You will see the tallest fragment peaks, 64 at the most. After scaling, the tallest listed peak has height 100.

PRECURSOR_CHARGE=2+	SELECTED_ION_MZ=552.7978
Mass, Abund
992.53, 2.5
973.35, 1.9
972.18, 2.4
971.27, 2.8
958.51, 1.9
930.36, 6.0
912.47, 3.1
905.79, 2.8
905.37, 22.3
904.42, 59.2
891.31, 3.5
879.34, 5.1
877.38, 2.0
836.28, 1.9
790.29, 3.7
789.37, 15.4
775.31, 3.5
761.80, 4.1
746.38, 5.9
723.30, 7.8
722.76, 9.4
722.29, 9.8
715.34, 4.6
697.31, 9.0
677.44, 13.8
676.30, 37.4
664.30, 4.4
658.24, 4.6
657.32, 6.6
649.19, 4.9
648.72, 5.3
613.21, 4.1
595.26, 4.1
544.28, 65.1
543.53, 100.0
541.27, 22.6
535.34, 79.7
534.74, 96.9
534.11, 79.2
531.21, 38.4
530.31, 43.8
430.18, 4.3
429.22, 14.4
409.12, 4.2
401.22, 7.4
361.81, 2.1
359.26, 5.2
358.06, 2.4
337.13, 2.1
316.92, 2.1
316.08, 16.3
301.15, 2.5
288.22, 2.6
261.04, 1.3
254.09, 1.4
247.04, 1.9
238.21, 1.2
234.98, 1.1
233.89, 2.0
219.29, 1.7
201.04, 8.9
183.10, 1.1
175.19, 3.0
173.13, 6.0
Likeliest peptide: SLDLTTDALR (secure)
Chemical formula: C46H81N13O18; Monoisotopic mass: 1103.5823 Da; Intensity explained: 43%; Backbone bonds with an ion: 6 of 9; Taxon: Saccharomyces cerevisiae; Peptide ends: one end was not made by the enzyme
Peaks accounted for: parent-H2O 2+ at 543.53, y(8) at 904.42, b(5) at 530.31, y(6) at 676.30, y(8) 13C at 905.37, b(3) at 316.08, y(7) at 789.37, b(4) at 429.22, y(6) 13C at 677.44, b(2) at 201.04, a(4) at 401.22, a(2) at 173.13, b(9) at 930.36, b(7) at 746.38, y(3) at 359.26, b(4) 13C at 430.18, b(6)-H2O at 613.21, y(7) 13C at 790.29, b(9)-H2O at 912.47, y(1) at 175.19, b(2)-H2O at 183.10

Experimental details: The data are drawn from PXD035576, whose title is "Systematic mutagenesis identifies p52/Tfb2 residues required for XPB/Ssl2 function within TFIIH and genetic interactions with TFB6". This sample is of Saccharomyces cerevisiae origin. Recorded for this sample: material: Rad3-protein A immunoprecipitate (TFIIH) from whole-cell extract; medium: CSM minus leucine; extract: IgG pull-down, TEV elution, trypsin digest. Protein digestion was performed with trypsin. MS used: Orbitrap Eclipse. Fragments were measured at unit resolution, so match them within 0.5 m/z.